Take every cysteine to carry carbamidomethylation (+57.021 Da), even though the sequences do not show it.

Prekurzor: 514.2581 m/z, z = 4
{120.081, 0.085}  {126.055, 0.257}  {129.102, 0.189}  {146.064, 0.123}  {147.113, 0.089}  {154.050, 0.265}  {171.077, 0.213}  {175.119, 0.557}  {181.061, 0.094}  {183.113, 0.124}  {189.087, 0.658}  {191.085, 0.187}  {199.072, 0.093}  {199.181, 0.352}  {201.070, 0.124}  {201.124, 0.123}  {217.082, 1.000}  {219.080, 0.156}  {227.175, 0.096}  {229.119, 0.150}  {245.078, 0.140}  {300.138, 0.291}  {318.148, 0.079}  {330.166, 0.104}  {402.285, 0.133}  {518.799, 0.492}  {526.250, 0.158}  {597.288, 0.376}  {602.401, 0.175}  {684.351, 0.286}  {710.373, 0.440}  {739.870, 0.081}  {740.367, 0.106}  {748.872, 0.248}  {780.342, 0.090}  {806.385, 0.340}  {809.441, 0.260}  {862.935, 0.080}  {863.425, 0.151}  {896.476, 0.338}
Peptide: SEILDESEDYRDTVVKR
Est. probability: 0.99
Not ruled out: none
Modified residues: none
Theoretical neutral mass: 2052.9964 Da
Intensity explained: 57%
Source protein: Metal transporter CNNM3 (CNNM3, Q8NE01)
Protein positions: 447-463
Taxon: Homo sapiens
Peak annotations: 175.12 is y1 | 183.11 is int(TV-H2O) | 189.09 is a2 | 199.07 is b2-H2O | 199.18 is int(IL-CO) | 201.12 is int(TV) | 217.08 is b2 | 227.18 is int(IL) | 229.12 is int(LD) | 245.08 is int(DE) | 330.17 is b3 | 402.29 is y3 | 518.80 is y8 2+ | 602.40 is y5 | 684.35 is y11 2+ | 739.87 is y12-H2O 2+ | 740.37 is y12-H2O 2+ iso1 | 748.87 is y12 2+ | 806.39 is y13 2+ | 862.94 is y14 2+

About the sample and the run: Sample: Homo sapiens. Digestion was done with trypsin. The method of fragmentation was HCD.